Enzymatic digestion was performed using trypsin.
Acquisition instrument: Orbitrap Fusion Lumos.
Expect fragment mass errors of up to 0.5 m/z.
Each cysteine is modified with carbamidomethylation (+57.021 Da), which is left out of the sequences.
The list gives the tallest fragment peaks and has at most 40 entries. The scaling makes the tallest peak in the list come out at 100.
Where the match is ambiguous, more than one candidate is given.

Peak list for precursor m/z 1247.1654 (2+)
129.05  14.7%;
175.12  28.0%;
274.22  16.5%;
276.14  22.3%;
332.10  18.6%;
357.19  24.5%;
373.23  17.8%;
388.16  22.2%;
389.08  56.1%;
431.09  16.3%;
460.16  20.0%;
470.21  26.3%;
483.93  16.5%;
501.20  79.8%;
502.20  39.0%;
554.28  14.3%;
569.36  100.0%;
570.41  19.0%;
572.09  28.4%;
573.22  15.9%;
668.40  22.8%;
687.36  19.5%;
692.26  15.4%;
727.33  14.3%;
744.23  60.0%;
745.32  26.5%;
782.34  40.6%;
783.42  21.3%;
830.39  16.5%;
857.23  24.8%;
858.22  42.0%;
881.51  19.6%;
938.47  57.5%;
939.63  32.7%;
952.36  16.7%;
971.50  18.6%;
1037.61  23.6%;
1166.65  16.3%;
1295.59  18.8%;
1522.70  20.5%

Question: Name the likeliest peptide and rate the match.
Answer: CDLIADGIIGAVEEVGVNVPVVVR (99%)

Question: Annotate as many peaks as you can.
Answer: {"y1+": 175.12, "y2+": 274.22, "y3+": 373.23, "y5+": 569.36, "y6+": 668.40, "y7+": 782.34, "y8+": 881.51, "y9+": 938.47, "y10+": 1037.61, "y11+": 1166.65, "y12+": 1295.59, "y15+": 1522.70, "b2+": 276.14, "b3+": 389.08, "b5+": 573.22, "b7+": 745.32, "b8+": 858.22, "b9+": 971.50, "b7-H2O+": 727.33, "a8+": 830.39, "y5+ M+1": 570.41, "y7+ M+1": 783.42, "y9+ M+1": 939.63}